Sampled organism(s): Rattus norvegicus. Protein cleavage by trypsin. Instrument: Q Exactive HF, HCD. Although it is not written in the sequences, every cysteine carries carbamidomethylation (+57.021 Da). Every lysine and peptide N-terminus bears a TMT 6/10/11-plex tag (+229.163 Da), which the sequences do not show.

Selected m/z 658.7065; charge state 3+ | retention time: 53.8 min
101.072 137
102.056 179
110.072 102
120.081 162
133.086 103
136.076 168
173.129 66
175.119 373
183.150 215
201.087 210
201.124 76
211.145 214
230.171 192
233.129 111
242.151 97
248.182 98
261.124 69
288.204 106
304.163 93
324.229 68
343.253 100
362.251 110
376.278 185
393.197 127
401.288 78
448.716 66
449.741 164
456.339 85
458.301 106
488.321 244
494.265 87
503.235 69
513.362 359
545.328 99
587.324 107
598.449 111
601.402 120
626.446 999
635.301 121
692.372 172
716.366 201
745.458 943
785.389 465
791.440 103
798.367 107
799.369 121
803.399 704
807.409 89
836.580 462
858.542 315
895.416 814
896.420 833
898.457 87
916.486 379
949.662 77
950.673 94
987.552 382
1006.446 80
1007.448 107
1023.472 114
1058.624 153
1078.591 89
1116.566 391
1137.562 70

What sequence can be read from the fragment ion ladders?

Precursor m/z 658.7065 at 3+ works out to 1973.098 Da neutral mass.

Series: y; read from: C-terminus; start: water plus a proton (19.018):
y1 175.119: +156.101 = R
y2 288.204: +113.085 = L/I
y3 401.288: +113.084 = L/I
y4 488.321: +87.033 = S
y5 601.402: +113.081 = L/I
y7 745.458: +144.056 = possibly G + S (order not shown)
y8 858.542: +113.084 = L/I
y10 1058.624: +200.082 = possibly A + E (order not shown)
Taking the last y ion from MH+ leaves 915.48 = a gap (residues unknown)

b series, read from the N-terminus, beginning at a proton (1.007):
b1 343.253: +342.246 = L/I with the terminal +229.16
b3 587.324: +244.071 = possibly D + E, or M(+15.99) + P (order not shown)
b4 716.366: +129.042 = E
b5 803.399: +87.033 = S
b6 916.486: +113.087 = L/I
b8 1116.566: +200.080 = possibly A + E (order not shown)

Combined: L[gap 244.071]ESL[gap 200.080]L[gap 144.056]LSLLR. These steps give only the mass of each gap. Leu and Ile weigh the same, so both are written L.

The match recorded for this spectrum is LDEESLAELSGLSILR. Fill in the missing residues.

DE weighs 244.070, for the gap of 244.071.
AE weighs 200.080, for the gap of 200.080.
SG weighs 144.053, for the gap of 144.056.
Its calculated mass is 1973.088 Da, and the precursor gives 1973.098.

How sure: very high
Fragment assignments:
175.119: y1
288.204: y2
401.288: y3
488.321: y4
601.402: y5
745.458: y7
858.542: y8
1058.624: y10
343.253: b1
587.324: b3
716.366: b4
803.399: b5
916.486: b6
1116.566: b8
785.389: b5-H2O
987.552: precursor++
102.056: E immonium
230.171: cleaved tag